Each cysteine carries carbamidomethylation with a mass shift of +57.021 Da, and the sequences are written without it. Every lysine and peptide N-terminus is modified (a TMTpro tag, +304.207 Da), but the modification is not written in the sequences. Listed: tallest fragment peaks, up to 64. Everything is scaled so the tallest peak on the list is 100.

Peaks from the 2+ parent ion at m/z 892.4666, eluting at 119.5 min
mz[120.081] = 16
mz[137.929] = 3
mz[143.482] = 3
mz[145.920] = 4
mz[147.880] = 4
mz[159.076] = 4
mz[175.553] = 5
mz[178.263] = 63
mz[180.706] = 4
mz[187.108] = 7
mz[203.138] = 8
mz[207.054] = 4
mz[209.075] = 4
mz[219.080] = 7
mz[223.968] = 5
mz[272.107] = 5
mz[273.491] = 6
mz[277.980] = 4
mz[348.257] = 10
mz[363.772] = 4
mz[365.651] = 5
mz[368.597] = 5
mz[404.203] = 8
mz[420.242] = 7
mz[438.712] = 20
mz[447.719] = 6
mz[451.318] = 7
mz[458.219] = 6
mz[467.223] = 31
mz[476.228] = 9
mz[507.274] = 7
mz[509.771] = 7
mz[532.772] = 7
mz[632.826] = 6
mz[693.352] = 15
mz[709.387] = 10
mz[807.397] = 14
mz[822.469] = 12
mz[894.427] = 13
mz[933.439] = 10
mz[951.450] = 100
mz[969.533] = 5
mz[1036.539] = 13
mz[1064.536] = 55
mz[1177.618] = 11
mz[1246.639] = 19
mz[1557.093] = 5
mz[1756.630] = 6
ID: DSWNSGIISVMSAL - 0.99
PTMs: only the fixed ones | Monoisotopic mass: 1782.9147 Da | Intensity explained: 49% | Backbone bonds with an ion: 9 of 13 | Species: Mus musculus | Precursor neutral mass: 1782.919 Da
Interpreted peaks: 203.138 -> y2; 420.242 -> b1; 507.274 -> b2; 693.352 -> b3; 807.397 -> b4; 894.427 -> b5; 951.450 -> b6; 1064.536 -> b7; 1177.618 -> b8; 933.439 -> b6-18; 1246.639 -> b9-18; 1036.539 -> a7; 159.076 -> internal-SA; 187.108 -> internal-SV; 219.080 -> internal-MS

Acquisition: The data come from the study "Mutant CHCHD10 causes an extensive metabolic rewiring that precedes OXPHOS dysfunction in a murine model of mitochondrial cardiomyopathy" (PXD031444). Sample source (organism): Mus musculus. Recorded for this sample: material: heart. The proteins were cleaved with trypsin. Tandem mass spectra were obtained on Orbitrap Fusion Lumos by means of HCD fragmentation.